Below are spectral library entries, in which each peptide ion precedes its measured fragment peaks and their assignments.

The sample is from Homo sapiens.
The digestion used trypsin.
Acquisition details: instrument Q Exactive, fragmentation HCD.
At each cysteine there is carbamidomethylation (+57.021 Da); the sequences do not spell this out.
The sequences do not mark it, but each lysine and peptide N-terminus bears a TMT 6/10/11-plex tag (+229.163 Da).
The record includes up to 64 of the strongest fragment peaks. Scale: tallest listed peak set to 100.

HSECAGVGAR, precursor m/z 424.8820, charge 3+
230.170 100 whole tag, 459.266 97 y5, 175.119 80 y1, 367.229 68 b1, 303.177 55 y3
248.181 54, 530.303 51 y6, 170.120 44, 292.155 43 b3^2+, 227.634 39 b2^2+
286.150 37 y3-17, 158.092 37 y1-17, 583.305 20 b3, 454.262 16 b2, 372.171 16 b4^2+
376.276 16, 133.043 16 immonium C(cam), 402.246 13 y4, 205.639 13, 326.666 13
436.250 13 b2-18, 218.629 12 b2-18^2+, 283.150 12 b3-18^2+, 1200.809 12, 214.119 12 int. GVG
514.602 12, 197.129 11, 659.296 11, 878.974 11, 272.171 9
267.558 9, 136.076 9, 184.118 9 b1^2+, 413.785 9, 415.732 9
430.567 8, 235.271 8, 190.280 8, 162.072 7, 142.557 7
169.213 7, 147.116 7, 175.113 7, 175.281 6, 152.446 6
175.162 6, 151.032 6
Probability: 99%

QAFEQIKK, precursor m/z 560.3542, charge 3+
230.170 100 whole tag, 323.736 59, 762.968 56, 323.234 51, 376.276 46 y1
761.963 41, 761.463 34, 760.962 29, 358.229 28 b1, 248.180 20
661.415 17 y7^2+, 1370.807 16, 833.436 15 b5, 429.266 15 b2, 705.376 13 b4
330.234 13 a1, 725.447 12, 1366.803 11, 587.298 10, 288.203 10
1368.814 10, 576.334 10 b3, 1364.790 9, 1362.798 9, 489.251 8
487.841 8 y4^2+, 754.456 8, 625.899 8 y6^2+, 173.150 8, 652.391 7 b7^2+
701.341 7, 430.783 7, 188.159 7, 430.283 7, 753.954 6
176.159 6, 733.533 6 y2, 186.152 6, 381.248 6, 136.076 6
946.517 5 b6, 1167.694 5, 175.119 5, 543.366 5, 491.343 5
423.812 5 y3^2+, 458.281 5, 716.934 5, 1164.691 5, 933.455 5
155.126 5, 578.416 5, 120.081 5 immonium F, 552.361 5 y5^2+, 1149.665 4
752.950 4, 1163.691 4, 577.408 4, 770.391 4, 401.270 4 a2
344.213 4, 1166.699 4, 255.144 4, 313.243 3
Probability: 99%

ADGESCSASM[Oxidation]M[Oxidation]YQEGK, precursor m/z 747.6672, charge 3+
433.297 100 y2, 562.339 86 y3, 690.397 42 y4, 602.297 40 b4, 230.170 33 whole tag
936.395 33 b7, 853.461 31 y5, 673.370 30 y4-17, 1007.429 28 b8, 376.275 23 y1
416.233 22 b2, 979.437 21 a8, 235.075 19 int. SM[Oxidation], 908.399 13 a7, 1076.451 13 b9-18
989.416 12 b8-18, 283.110 11, 821.364 11, 918.380 10 b7-18, 1094.464 10 b9
414.190 10, 345.168 10, 689.332 9 b5, 423.196 9, 544.328 8 y3-18
2220.884 8, 1188.395 8, 1518.169 8, 785.136 7, 539.737 7
855.475 7, 574.301 7 a4, 136.076 7 immonium Y, 672.994 6, 493.796 6
507.986 6, 479.254 6, 386.635 6, 483.705 6, 425.258 5
265.362 5, 345.703 5 y4^2+, 241.082 5, 293.484 5, 370.830 5
177.275 4, 169.957 4, 192.696 4, 175.119 4, 204.144 4
248.182 4, 153.066 4, 191.994 4, 137.551 3
Probability: 99%